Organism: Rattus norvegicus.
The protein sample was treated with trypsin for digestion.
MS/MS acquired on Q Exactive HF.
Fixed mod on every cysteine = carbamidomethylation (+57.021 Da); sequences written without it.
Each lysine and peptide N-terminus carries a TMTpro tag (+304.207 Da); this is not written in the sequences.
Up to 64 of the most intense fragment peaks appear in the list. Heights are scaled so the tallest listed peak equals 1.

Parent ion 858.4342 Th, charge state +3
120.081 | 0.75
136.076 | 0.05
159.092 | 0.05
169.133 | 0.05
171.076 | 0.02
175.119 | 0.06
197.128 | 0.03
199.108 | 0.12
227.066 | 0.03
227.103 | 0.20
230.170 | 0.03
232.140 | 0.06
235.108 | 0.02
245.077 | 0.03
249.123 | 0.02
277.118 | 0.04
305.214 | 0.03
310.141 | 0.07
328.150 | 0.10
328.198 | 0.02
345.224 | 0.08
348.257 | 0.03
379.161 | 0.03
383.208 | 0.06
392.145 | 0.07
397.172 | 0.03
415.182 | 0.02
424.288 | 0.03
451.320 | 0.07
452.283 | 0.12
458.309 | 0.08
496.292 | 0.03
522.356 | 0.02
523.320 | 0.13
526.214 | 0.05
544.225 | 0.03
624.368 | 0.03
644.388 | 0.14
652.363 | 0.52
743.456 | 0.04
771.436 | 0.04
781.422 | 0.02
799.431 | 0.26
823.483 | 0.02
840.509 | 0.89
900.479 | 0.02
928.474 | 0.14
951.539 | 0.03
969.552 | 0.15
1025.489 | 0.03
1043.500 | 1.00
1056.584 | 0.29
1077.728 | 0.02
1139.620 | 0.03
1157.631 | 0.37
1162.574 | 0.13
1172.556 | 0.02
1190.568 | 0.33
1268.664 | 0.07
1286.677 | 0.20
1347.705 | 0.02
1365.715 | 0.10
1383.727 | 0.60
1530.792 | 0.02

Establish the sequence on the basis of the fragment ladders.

Precursor: m/z 858.4342; charge: 3+; neutral mass: 2572.281 Da.

Starting from water plus a proton (19.018), the y series reads from the C-terminus:
y1 175.119: +156.101 = R
y2 232.140: +57.021 = G
y3 345.224: +113.084 = L/I
y4 458.309: +113.085 = L/I
y5 644.388: +186.079 = W
y6 743.456: +99.068 = V
y7 840.509: +97.053 = P
y8 969.552: +129.043 = E
y9 1056.584: +87.032 = S
y10 1157.631: +101.047 = T
y11 1286.677: +129.046 = E
y12 1383.727: +97.050 = P
y13 1530.792: +147.065 = F
MH+ minus the last y ion: 1042.50 = residues left unassigned

We read the b series from the N-terminus, starting from a proton (1.007):
b1 452.283: +451.276 = F with the terminal +304.21
b2 523.320: +71.037 = A
b3 652.363: +129.043 = E
b4 799.431: +147.068 = F
b5 928.474: +129.043 = E
b6 1043.500: +115.026 = D
b7 1190.568: +147.068 = F

Peptide: FAEFEDFPETSEPVWILGR | calculated mass: 2572.281 Da. The ladders do not distinguish L from I.

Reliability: 0.99
Annotated peaks: {"b6": 1043.500, "y7": 840.509, "imm. F": 120.081, "y12": 1383.727, "b3": 652.363, "y10": 1157.631, "b7": 1190.568, "y9": 1056.584, "b4": 799.431, "y11": 1286.677, "internal PE": 227.103, "y8": 969.552, "b5": 928.474, "y5": 644.388, "b2": 523.320, "a7": 1162.574, "internal PE-CO": 199.108, "b1": 452.283, "internal PET": 328.150, "y12-H2O": 1365.715, "y4": 458.309, "y3": 345.224, "internal FED": 392.145, "internal PET-H2O": 310.141, "y11-H2O": 1268.664, "y2": 232.140, "internal PVW": 383.208, "y1": 175.119, "internal PV-CO": 169.133, "imm. W": 159.092, "internal EF": 277.118, "a4": 771.436, "y6": 743.456, "internal PETSE": 544.225, "internal PVWI": 496.292, "cleaved tag": 305.214, "a3": 624.368, "b6-H2O": 1025.489, "internal PV": 197.128, "y10-H2O": 1139.620, "internal ED": 245.077, "internal ED-H2O": 227.066, "y8-H2O": 951.539, "a1": 424.288, "b7-H2O": 1172.556, "b4-H2O": 781.422, "y7-NH3": 823.483, "a5": 900.479, "internal EF-CO": 249.123, "y3-NH3": 328.198, "internal PETS": 415.182, "y13": 1530.792}